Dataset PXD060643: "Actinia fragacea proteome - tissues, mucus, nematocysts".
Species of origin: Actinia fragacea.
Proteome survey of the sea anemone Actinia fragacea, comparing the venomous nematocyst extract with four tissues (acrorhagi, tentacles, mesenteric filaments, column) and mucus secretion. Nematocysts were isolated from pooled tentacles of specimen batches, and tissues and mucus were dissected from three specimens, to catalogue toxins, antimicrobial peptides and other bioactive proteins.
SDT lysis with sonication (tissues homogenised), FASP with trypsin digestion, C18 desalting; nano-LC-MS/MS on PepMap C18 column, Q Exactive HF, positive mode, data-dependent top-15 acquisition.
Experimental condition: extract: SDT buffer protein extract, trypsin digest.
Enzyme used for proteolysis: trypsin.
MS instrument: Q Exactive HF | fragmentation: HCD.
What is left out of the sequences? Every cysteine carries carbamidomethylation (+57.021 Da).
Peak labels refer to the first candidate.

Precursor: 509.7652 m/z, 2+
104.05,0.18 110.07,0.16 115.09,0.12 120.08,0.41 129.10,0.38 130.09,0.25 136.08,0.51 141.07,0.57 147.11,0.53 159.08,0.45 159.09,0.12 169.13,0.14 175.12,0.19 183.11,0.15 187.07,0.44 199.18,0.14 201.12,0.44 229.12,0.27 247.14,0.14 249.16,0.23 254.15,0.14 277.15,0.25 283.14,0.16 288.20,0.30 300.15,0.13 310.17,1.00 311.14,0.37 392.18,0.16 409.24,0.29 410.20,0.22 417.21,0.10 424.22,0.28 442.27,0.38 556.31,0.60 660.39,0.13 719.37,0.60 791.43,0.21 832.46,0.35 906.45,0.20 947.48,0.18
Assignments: 147.11 y_1 | 310.17 y_2 | 409.24 y_3 | 556.31 y_4 | 719.37 y_5 | 832.46 y_6 | 947.48 y_7 | 187.07 b_2 | 300.15 b_3 | 129.10 y_1-H2O | 130.09 y_1-NH3 | 159.08 a_2 | 201.12 int. DL-CO | 229.12 int. DL | 247.14 int. FV | 249.16 int. LY-CO | 277.15 int. LY | 283.14 int. YF-CO | 311.14 int. YF | 392.18 int. DLY | 410.20 int. YFV | 424.22 int. LYF | 120.08 immonium F | 136.08 immonium Y
Assignment: ADLYFVYK
Est. probability: 0.99
Chemical formula: C51H71N9O13
Theoretical neutral mass: 1017.5171 Da
Error: -1.3 ppm
Share of listed intensity explained: 73%
Cleavages seen: 7 of 7
Source protein: heme oxygenase (biliverdin-producing) (LOC116298139, A0A6P8I4I4)
Residues: 278-285
Observed mass: 1017.516 Da
Peptide ends: one end was not made by the enzyme